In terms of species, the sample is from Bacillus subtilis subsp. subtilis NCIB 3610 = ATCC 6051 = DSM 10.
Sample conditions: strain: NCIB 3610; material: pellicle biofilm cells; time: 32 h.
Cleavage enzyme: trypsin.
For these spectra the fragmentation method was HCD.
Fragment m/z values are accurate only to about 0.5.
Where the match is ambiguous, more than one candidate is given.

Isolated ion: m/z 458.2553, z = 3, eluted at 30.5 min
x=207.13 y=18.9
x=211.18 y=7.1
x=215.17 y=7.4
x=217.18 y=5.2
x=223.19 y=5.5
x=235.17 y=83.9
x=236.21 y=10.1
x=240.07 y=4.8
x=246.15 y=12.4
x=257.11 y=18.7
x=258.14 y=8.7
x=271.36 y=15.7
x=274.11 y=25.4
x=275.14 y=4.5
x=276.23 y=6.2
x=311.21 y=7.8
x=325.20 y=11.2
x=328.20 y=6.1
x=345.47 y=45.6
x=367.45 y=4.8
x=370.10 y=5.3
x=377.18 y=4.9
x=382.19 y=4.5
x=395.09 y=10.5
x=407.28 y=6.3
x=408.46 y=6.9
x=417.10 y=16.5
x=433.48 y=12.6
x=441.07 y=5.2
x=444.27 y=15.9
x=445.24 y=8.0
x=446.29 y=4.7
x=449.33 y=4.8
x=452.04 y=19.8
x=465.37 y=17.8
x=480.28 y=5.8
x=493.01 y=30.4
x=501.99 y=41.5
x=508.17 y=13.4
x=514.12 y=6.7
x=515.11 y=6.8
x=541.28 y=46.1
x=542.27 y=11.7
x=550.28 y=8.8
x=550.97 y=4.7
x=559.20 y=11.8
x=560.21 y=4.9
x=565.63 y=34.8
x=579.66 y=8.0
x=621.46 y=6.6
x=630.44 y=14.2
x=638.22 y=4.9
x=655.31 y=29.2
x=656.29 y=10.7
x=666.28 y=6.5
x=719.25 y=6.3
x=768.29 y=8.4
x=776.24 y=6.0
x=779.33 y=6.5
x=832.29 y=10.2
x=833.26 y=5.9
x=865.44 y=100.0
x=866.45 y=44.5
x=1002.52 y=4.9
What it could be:
1. IC[+57.0215]PHPINPVAVR 99%
PTMs: carbamidomethylation on C2; Monoisotopic mass: 1371.7445 Da; Precursor error: -0.3 ppm; Bonds covered: 7 of 11; Protein match: Uncharacterized metallophosphoesterase YunD (yunD, O32133); Organism: Bacillus subtilis
Peak annotations: 246.15 is a2; 257.11 is y2-NH3; 271.36 is y5^2; 274.11 is y2 or b2; 417.10 is b7^2; 433.48 is y8^2; 444.27 is y4; 465.37 is b8^2; 501.99 is y9^2; 508.17 is b4; 541.28 is y5; 542.27 is y5 isotope; 550.28 is y10^2 or b10^2; 630.44 is y11^2; 655.31 is y6; 656.29 is y6 isotope; 768.29 is y7; 832.29 is b7; 833.26 is b7 isotope; 865.44 is y8; 866.45 is y8 isotope; 1002.52 is y9